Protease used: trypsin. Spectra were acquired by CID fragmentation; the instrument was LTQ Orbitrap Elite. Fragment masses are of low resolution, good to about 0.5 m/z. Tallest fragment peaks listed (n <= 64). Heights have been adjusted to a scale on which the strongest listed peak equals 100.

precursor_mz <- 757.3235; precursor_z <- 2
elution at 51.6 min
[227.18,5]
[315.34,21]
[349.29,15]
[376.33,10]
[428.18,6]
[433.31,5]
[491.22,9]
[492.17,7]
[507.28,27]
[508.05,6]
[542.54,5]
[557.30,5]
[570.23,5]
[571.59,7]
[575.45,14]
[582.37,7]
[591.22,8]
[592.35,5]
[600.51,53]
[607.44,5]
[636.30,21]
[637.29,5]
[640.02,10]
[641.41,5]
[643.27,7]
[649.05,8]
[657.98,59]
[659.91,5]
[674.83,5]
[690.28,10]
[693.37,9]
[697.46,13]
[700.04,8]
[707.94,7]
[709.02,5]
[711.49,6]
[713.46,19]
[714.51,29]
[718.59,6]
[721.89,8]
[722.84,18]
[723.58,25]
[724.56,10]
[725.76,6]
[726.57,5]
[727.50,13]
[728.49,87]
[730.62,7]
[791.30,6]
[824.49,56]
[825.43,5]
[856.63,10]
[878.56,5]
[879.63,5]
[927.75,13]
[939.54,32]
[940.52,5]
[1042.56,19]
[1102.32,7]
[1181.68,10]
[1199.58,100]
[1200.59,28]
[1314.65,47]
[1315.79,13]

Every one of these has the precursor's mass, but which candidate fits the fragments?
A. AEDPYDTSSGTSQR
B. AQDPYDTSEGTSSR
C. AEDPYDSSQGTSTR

The answer is AQDPYDTSEGTSSR, option B. A count of matched b and y ions gives 3 for A, 17 for B and 2 for C.

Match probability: 0.99
Peaks accounted for: 315.34 b3, 349.29 y3, 433.31 y4-NH3, 507.28 y5, 557.30 b5-H2O, 575.45 b5, 600.51 y11²⁺, 636.30 y6, 637.29 y6+i, 657.98 y12²⁺, 690.28 b6, 721.89 y13²⁺, 723.58 y7, 724.56 y7+i, 791.30 b7, 824.49 y8, 825.43 y8+i, 878.56 b8, 939.54 y9, 940.52 y9+i, 1181.68 y11-H2O, 1199.58 y11, 1200.59 y11+i, 1314.65 y12, 1315.79 y12+i